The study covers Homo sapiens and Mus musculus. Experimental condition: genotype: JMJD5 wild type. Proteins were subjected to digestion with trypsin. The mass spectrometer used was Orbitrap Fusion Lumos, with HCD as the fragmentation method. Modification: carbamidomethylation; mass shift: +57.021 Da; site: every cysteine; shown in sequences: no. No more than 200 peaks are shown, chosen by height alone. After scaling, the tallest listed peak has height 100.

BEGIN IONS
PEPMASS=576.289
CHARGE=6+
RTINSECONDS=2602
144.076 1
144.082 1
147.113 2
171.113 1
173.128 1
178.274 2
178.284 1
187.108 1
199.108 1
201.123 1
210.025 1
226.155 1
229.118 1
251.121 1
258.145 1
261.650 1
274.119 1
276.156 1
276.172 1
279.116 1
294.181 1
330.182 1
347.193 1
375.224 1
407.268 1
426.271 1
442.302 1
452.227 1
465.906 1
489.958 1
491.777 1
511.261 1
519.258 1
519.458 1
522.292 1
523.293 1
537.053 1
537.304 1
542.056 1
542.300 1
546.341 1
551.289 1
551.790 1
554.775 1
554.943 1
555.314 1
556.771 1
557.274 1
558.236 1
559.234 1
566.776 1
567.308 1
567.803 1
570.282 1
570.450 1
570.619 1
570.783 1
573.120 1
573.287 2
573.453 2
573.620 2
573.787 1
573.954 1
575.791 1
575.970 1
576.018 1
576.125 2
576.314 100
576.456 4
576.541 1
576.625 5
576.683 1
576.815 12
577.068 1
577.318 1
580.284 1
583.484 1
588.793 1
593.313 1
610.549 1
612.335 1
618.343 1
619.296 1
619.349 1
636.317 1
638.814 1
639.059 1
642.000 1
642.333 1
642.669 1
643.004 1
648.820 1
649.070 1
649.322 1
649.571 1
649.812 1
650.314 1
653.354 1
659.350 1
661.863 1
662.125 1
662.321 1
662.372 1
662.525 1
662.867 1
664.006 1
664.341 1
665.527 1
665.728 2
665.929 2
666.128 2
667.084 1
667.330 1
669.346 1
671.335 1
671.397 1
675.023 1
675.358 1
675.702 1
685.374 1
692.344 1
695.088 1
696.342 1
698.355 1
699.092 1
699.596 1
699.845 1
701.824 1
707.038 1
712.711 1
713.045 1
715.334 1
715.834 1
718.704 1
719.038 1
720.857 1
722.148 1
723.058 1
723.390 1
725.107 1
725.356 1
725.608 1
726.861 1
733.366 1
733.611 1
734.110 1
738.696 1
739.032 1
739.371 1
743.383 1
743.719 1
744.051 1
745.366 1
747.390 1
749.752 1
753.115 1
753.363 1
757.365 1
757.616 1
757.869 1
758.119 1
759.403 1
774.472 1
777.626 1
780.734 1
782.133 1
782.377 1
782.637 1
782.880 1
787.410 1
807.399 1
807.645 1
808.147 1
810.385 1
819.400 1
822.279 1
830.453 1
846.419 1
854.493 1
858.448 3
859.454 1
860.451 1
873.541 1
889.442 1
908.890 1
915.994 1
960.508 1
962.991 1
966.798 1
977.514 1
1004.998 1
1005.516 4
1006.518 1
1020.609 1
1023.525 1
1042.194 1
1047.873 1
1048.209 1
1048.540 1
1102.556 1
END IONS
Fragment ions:
y1	147.113
b2	226.155
y2-H2O	258.145
y4++	261.650
y2	276.156
y5++	330.182
y3	375.224
b4	426.271
HSNI internal	452.227
y4	522.292
y4 M+1	523.293
b5-H2O	537.304
y9++	551.289
y9++ M+1	551.790
y28^6	554.775
y28^6 M+1	554.943
b5	555.314
b10++	556.771
b10++ M+1	557.274
parent-H2O^6	573.120
parent-NH3^6	573.287
parent-NH3^6 M+1	573.453
parent-NH3^6 M+2	573.620
parent-NH3^6 M+3	573.787
parent^6	576.125
b6	612.335
y16+++	642.000
y16+++ M+1	642.333
y16+++ M+2	642.669
y16+++ M+3	643.004
b11++	649.812
b11++ M+1	650.314
y5	659.350
y17+++	675.023
y17+++ M+1	675.358
b12++	715.334
b12++ M+1	715.834
y18+++	718.704
y18+++ M+1	719.038
b19+++	738.696
b19+++ M+1	739.032
b19+++ M+2	739.371
b7	759.403
y19+++	780.734
y6	787.410
b8	860.451
Proposed sequence: KPTVEGFTHDWMVFVRGPEHSNIQHFVEK with an M+1 precursor (likely, 65%); KPTVEGFTHDWMVFVRGPEHSN[+0.9840]IQHFVEK (unlikely, 25%); something else (unlikely, 10%)